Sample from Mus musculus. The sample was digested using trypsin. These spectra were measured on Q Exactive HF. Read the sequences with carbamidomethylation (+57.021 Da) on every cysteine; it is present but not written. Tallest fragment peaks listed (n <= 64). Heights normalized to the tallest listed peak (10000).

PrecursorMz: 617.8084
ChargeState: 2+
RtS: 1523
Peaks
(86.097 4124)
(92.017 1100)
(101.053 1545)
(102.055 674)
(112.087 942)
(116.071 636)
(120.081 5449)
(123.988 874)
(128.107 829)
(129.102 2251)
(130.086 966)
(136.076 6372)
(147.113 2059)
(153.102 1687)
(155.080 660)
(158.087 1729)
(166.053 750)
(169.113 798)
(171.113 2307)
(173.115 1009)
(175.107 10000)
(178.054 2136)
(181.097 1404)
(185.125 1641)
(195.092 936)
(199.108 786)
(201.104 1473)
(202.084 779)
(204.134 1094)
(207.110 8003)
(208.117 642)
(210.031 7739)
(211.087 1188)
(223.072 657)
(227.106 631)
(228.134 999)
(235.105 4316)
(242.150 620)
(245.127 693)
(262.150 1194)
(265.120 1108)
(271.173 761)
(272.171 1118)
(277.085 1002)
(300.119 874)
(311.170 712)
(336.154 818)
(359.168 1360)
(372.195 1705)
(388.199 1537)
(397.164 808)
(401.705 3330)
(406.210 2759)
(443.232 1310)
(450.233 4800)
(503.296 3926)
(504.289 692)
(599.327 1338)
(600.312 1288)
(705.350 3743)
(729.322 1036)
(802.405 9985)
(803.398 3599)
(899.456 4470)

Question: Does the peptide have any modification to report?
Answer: No reportable modification.

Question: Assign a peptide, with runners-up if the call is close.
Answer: AYTPPSDLQSR [very high]

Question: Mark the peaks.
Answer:
- L/I immonium, 86.097
- R-NH3 immonium, 112.087
- Y immonium, 136.076
- int. TP-CO, 171.113
- int. TP-H2O, 181.097
- int. TP, 199.108
- a2, 207.110
- b2, 235.105
- int. LQ, 242.150
- y2-NH3, 245.127
- y2, 262.150
- int. YT, 265.120
- int. PSD, 300.119
- b3, 336.154
- y3-H2O, 372.195
- y7^2, 401.705
- y8^2, 450.233
- y4, 503.296
- y5-H2O, 600.312
- y6, 705.350
- y7, 802.405
- y8, 899.456

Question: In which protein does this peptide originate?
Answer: Large ribosomal subunit protein mL50 (Mrpl50, Q8VDT9), residues 60 to 70.

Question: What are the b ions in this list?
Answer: b2 and b3.